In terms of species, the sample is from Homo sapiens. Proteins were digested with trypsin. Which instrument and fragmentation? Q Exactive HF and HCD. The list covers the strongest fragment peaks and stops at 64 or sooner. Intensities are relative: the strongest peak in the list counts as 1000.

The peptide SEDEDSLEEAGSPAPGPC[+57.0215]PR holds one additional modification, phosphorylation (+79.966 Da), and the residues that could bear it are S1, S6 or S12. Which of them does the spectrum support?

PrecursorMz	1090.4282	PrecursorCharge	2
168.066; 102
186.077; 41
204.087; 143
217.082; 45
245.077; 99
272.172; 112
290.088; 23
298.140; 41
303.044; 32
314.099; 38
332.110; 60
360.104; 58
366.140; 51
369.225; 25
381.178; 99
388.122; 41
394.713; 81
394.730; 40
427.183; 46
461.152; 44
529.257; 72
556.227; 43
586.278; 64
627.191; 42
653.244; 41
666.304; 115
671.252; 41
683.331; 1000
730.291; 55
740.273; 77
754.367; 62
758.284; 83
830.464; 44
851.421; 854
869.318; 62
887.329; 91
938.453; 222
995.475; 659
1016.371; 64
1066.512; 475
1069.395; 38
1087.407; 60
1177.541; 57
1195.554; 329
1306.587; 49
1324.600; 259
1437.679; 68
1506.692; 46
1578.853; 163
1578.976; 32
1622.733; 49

The ion evidence from b2+ at 217.082, b3+ at 332.110 and b4+ at 461.152 matches a modified S6 and not a modification on S1. Compatible with y10+ at 995.475, y11+ at 1066.512 and y12+ at 1195.554: S6. Not compatible: S12. S6 is the modified position, so the peptide reads SEDEDS[+79.9663]LEEAGSPAPGPC[+57.0215]PR.

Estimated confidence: 0.99
Peak assignments: b2+ at 217.082, int(ED) at 245.077, y2+ at 272.172, b3-H2O+ at 314.099, b3+ at 332.110, int(DED) at 360.104, b4+ at 461.152, y4+ at 529.257, y5+ at 586.278, y6-NH3+ at 666.304, y6+ at 683.331, y7+ at 754.367, b7-H3PO4+ at 758.284, y8+ at 851.421, b8-H3PO4+ at 887.329, y9+ at 938.453, y10+ at 995.475, b9-H3PO4+ at 1016.371, y11+ at 1066.512, b10-H3PO4+ at 1087.407, y12-H2O+ at 1177.541, y12+ at 1195.554, y13-H2O+ at 1306.587, y13+ at 1324.600, y14+ at 1437.679, y15-H3PO4+ at 1506.692